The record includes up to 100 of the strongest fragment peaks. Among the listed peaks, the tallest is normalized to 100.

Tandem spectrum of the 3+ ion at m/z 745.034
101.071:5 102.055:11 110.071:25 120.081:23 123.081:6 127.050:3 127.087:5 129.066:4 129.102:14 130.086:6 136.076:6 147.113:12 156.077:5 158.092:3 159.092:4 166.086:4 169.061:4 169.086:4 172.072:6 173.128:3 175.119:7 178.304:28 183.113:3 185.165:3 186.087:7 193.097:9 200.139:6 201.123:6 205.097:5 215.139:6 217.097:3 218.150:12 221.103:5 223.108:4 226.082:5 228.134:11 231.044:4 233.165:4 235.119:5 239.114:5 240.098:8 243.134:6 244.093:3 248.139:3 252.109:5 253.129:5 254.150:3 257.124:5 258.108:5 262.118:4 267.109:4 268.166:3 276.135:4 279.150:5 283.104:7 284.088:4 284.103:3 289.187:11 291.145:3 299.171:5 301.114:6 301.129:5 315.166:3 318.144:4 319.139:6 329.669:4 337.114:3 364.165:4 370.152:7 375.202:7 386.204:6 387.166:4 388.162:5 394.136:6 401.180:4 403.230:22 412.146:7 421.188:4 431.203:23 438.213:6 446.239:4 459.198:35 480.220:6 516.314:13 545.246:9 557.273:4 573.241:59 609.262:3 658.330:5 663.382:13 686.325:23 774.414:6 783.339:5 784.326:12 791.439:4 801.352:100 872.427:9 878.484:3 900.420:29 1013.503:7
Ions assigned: y1 at 147.113; y2 at 218.150; y3 at 289.187; y4 at 403.230; y5 at 516.314; y6 at 663.382; y7 at 791.439; b4 at 459.198; b5 at 573.241; b6 at 686.325; b7 at 801.352; b7++ at 401.180; b8 at 900.420; b9 at 1013.503; y1-H2O at 129.102; y1-NH3 at 130.086; y2-H2O at 200.139; y2-NH3 at 201.123; y4-NH3 at 386.204; y7-NH3 at 774.414; y12-H2O++ at 658.330; b7-H2O at 783.339; b7-NH3 at 784.326; a4 at 431.203; a5 at 545.246; a8 at 872.427; int NA-CO at 158.092; int GN at 172.072; int NA at 186.087; int LE-CO at 215.139; int NE-H2O at 226.082; int NI at 228.134; int EQ-H2O at 240.098; int LE at 243.134; int NE at 244.093; int QF-CO at 248.139; int HN at 252.109; int NAA at 257.124; int EQ at 258.108; int QF at 276.135; int EGN-H2O at 283.104; int INA at 299.171; int EGN at 301.114; int FIN at 375.202; int FINA at 446.239; int HNID at 480.220; imm Q at 101.071; imm E at 102.055; imm H at 110.071; imm F at 120.081
Suggested sequence: LGEHNIDVLEGNEQFINAAK with a sodium ion in place of a proton (+21.982 Da) (unlocalised) 90%
Protein: Trypsin (P00761)
Position in protein: 58-77
Taxon: Sus scrofa
Measured neutral mass: 2232.080 Da

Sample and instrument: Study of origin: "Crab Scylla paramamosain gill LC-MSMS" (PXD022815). The sample was sourced from Scylla paramamosain. Digested with trypsin. Run on Orbitrap Fusion Lumos, fragmented with HCD.